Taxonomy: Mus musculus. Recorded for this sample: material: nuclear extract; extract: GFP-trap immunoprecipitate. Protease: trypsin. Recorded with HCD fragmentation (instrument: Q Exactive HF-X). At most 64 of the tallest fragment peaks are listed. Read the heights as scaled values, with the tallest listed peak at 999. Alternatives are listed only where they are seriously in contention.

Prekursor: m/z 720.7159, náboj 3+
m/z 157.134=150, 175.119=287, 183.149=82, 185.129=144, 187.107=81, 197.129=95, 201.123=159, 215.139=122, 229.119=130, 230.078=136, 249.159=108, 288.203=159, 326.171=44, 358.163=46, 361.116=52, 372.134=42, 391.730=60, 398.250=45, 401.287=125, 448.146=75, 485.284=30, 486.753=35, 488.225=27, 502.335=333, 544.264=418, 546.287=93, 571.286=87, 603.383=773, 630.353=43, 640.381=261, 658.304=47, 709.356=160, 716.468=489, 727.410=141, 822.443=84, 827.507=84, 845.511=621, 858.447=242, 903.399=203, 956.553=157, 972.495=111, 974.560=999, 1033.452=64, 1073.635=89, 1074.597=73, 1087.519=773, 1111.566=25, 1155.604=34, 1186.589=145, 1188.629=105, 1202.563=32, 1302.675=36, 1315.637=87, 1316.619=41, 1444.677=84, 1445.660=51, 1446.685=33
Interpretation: LAGRLESMNDVEELTTLLR - confident
Mods: none | Precursor error: +0.1 ppm | Intensity explained: 78% | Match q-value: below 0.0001 | From protein: Smoothelin (Smtn, Q921U8) | Species: Mus musculus | Observed mass: 2159.126 Da
Explained peaks: 157.134 is a2 | 175.119 is y1 | 185.129 is b2 | 197.129 is internal-LT-H2O | 201.123 is internal-VE-CO | 215.139 is internal-LT | 229.119 is internal-VE | 230.078 is internal-ND | 288.203 is y2 | 358.163 is internal-VEE | 361.116 is internal-MND | 398.250 is b4 | 401.287 is y3 | 486.753 is b9 2+ | 502.335 is y4 | 544.264 is b10 2+ | 603.383 is y5 | 640.381 is b6 | 716.468 is y6 | 727.410 is b7 | 827.507 is y7-H2O | 845.511 is y7 | 858.447 is b8 | 972.495 is b9 | 974.560 is y8 | 1087.519 is b10 | 1186.589 is b11 | 1315.637 is b12 | 1444.677 is b13